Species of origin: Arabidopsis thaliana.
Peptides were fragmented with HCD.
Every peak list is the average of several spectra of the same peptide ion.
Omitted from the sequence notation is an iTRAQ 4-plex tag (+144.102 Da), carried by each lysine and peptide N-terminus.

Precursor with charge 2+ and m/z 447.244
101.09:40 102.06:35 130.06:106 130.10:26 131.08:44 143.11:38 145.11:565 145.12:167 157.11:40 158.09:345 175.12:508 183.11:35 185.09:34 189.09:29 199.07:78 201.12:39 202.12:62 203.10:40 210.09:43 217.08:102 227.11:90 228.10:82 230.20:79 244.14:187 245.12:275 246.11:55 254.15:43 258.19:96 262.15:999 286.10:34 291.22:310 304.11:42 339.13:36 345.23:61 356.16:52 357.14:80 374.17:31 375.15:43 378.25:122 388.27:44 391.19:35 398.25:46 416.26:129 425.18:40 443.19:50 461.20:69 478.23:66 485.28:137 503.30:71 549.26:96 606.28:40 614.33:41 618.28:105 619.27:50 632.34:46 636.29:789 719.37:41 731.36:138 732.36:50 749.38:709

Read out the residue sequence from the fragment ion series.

For precursor m/z 447.244 and charge 2+: neutral mass 892.473 Da.

y ions, from the C-terminus, starting at water plus a proton (19.018):
y1 175.12: +156.10 = R
y2 262.15: +87.03 = S
y3 391.19: +129.04 = E
y4 478.23: +87.04 = S
y5 549.26: +71.03 = A
y6 636.29: +87.03 = S
Step from the final y ion to the whole peptide (MH+): 257.19 = L/I with the terminal +144.10

b ions read from the N-terminal end; the starting point is a proton (1.007):
b1 258.19: +257.18 = L/I with the terminal +144.10
b2 345.23: +87.04 = S
b3 416.26: +71.03 = A
b4 503.30: +87.04 = S
b5 632.34: +129.04 = E
b6 719.37: +87.03 = S
From the last b ion up to MH+ less water: 156.10 = R

The peptide in the match is ISASESR, at 892.474 Da by calculation. Caveat: nothing in these steps tells L from I.

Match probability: 0.99
Fragment ions: y1 at 175.12 | y2 at 262.15 | y3 at 391.19 | y4 at 478.23 | y5 at 549.26 | y6 at 636.29 | b1 at 258.19 | b2 at 345.23 | b3 at 416.26 | b4 at 503.30 | b5 at 632.34 | b6 at 719.37 | y1-H2O at 157.11 | y1-NH3 at 158.09 | y2-H2O at 244.14 | y2-NH3 at 245.12 | y3-NH3 at 374.17 | y4-NH3 at 461.20 | y6-H2O at 618.28 | y6-NH3 at 619.27 | b3-H2O at 398.25 | b4-H2O at 485.28 | b5-H2O at 614.33 | a1 at 230.20 | a3 at 388.27 | internal SE-CO at 189.09 | internal SE-H2O at 199.07 | internal SE at 217.08 | internal SAS-H2O at 228.10 | internal SAS at 246.11 | internal SES-H2O at 286.10 | internal SES at 304.11 | internal SASE at 375.15 | E immonium at 102.06 | cleaved tag at 145.11